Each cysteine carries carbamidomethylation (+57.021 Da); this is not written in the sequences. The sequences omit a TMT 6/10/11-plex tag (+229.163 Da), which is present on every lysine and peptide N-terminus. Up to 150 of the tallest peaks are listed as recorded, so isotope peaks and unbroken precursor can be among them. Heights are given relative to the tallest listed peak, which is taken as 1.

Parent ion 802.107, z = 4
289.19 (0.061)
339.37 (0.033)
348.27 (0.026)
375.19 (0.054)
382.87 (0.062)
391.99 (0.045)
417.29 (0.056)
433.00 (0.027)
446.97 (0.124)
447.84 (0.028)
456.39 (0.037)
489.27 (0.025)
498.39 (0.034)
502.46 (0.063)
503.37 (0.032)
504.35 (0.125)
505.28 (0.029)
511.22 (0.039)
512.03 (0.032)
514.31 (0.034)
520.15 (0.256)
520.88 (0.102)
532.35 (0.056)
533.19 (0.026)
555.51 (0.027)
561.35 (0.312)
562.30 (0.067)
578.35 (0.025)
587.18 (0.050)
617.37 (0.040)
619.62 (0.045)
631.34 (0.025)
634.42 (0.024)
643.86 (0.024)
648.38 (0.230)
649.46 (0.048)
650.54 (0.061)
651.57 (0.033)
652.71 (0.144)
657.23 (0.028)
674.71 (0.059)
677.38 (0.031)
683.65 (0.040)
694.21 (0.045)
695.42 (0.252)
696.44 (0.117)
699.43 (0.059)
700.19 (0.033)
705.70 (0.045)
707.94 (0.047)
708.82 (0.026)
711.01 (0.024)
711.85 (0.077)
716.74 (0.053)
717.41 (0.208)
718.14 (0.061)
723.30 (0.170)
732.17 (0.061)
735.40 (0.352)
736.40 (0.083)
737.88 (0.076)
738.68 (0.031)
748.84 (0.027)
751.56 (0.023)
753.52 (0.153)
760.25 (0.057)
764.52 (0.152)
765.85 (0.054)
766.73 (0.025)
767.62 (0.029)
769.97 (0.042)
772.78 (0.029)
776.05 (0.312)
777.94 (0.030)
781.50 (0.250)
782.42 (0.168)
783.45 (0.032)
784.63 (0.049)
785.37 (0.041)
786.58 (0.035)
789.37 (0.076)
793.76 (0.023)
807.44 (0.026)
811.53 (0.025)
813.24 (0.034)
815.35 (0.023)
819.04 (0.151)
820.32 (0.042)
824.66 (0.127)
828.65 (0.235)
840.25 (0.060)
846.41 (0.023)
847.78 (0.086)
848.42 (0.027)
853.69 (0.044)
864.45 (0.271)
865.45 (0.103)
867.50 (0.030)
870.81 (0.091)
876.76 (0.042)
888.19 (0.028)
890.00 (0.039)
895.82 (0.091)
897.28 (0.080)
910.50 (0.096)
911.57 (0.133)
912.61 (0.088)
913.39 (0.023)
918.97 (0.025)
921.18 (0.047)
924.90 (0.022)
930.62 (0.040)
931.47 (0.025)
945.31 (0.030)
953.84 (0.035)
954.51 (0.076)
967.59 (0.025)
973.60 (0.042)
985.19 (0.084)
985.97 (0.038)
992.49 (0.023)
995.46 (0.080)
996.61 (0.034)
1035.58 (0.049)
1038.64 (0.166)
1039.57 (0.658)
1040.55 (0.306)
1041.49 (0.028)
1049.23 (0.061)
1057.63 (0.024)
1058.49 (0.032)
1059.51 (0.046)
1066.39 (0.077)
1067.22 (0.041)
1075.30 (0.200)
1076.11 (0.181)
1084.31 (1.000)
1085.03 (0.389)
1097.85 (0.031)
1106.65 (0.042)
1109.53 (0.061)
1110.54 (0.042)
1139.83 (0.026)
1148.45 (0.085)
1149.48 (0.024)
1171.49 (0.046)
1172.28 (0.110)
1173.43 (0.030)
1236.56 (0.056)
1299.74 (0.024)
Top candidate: QSSYSQ(deam)QPYNNQGQQQNMESSGSQGGR
Certainty: 25%
Lower-ranked matches: QSSYSQQPYNN(deam)QGQQQNMESSGSQGGR (prob. 25%); QSSYSQQ(deam)PYNNQGQQQNMESSGSQGGR (prob. 20%); QSSYSQQPYN(deam)NQGQQQNMESSGSQGGR (prob. 10%)
The doubt is over which residue is modified.
Measured neutral mass: 3204.399 Da
Fragment annotation (top candidate): y3 289.19 | y5 504.35 | y5+i 505.28 | b3 532.35 | b3+i 533.19 | y6 561.35 | y6+i 562.30 | y7 648.38 | y7+i 649.46 | b4 695.42 | b4+i 696.44 | y8-H2O 717.41 | y8 735.40 | y8+i 736.40 | b5-H2O or b11(2+) 764.52 | y15(2+) 776.05 | b12(2+) 828.65 | y9 864.45 | y9+i 865.45 | y17(2+) 897.28 | b6 911.57 | b6+i 912.61 | b15(2+) 985.19 | y10 995.46 | y10+i 996.61 | b7 1039.57 | b7+i 1040.55 | y20(2+) 1084.31 | y11 1109.53 | y11+i 1110.54 | y21(2+) 1148.45 | b9 1299.74

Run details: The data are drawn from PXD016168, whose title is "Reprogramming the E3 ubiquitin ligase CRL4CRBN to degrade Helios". This one is from Homo sapiens. Experimental condition: run type: fraction series; strain: Jurkat; material: cells; health: T-cell acute lymphoblastic leukemia cell line; time: 4 hours; tmt channels: vehicle (DMSO) x3, ALV1 1 µM, ALV2 1 µM; fraction: 22. The protein sample was treated with trypsin for digestion. Spectra from Orbitrap Fusion Lumos, fragmentation method CID. Fragments were measured at unit resolution, so match them within 0.5 m/z.